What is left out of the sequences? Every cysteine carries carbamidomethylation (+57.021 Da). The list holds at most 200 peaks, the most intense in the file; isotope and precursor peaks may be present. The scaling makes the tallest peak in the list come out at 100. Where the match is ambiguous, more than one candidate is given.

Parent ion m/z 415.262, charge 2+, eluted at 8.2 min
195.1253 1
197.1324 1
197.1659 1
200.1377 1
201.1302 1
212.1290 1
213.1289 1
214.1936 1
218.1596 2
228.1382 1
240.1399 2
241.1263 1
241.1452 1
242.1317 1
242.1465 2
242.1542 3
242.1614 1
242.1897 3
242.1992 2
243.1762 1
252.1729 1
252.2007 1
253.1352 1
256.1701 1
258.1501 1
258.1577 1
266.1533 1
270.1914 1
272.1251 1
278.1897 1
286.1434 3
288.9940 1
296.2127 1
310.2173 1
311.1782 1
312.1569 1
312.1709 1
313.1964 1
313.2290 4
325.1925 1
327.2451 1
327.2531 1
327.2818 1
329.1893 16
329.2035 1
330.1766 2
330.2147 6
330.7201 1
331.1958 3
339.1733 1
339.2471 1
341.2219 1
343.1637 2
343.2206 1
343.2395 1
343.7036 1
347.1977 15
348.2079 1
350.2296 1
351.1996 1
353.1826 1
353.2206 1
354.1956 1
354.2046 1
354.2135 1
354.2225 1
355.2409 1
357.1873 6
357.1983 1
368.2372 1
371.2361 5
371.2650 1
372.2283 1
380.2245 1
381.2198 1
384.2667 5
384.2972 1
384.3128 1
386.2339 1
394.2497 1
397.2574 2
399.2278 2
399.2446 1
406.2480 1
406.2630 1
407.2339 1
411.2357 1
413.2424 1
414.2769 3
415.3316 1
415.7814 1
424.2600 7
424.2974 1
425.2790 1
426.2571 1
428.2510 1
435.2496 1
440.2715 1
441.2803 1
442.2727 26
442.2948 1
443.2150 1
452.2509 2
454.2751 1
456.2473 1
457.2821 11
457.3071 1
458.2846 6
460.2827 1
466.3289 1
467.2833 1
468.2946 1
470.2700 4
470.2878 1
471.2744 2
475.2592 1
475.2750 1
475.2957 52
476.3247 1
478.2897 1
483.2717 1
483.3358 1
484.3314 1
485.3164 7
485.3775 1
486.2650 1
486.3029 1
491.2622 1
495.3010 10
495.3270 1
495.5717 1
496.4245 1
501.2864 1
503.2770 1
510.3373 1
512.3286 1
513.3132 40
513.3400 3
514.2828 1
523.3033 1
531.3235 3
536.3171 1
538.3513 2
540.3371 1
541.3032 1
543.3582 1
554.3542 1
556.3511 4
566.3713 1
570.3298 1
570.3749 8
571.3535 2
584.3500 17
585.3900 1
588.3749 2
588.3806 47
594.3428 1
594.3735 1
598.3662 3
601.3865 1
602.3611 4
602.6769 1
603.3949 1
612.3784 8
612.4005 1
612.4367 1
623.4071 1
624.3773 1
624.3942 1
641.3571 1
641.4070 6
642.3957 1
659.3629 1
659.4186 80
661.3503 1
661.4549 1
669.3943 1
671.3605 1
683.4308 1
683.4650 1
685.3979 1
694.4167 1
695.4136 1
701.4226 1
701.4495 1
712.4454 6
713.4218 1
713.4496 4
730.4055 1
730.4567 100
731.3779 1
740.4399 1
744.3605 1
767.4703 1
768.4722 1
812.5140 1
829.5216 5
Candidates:
#1 VAALKEAK [99%]
Modified residues: none | Elemental formula: C37H68N10O11 | Theoretical neutral mass: 828.5069 Da | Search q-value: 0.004 | Order taken from the database: A7-K8
Ions assigned: 201.13: y2-NH3, 214.19: int LK-CO, 240.14: int KE-H2O, 242.15: b3, 242.19: int LK, 256.17: int AAL, 258.15: int KE, 313.23: int ALK, 327.25: a4, 329.19: y3-H2O, 330.18: y3-NH3, 330.21: y6 2+, 347.20: y3, 353.22: int LKE-H2O, 355.24: b4, 371.24: int LKE, 384.27: int AALK, 406.26: p-H2O 2+, 442.27: int ALKE, 457.28: y4-H2O, 458.28: y4-H2O isotope, 475.30: y4, 483.34: b5, 570.37: y5-H2O, 571.35: y5-NH3, 588.37: y5, 594.37: b6-H2O, 612.38: b6, 641.41: y6-H2O, 642.40: y6-NH3, 659.42: y6, 712.45: y7-H2O, 713.42: y7-NH3, 713.45: y7-H2O isotope, 730.46: y7, 829.52: p

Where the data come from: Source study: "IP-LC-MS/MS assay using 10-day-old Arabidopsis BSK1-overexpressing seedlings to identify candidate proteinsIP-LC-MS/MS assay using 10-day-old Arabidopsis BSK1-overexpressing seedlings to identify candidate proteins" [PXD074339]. Sample: Arabidopsis thaliana. The sample: material: seedlings; time: 10 days; extract: anti-GFP immunoprecipitation. Digested with trypsin. Acquisition: CID on timsTOF Pro.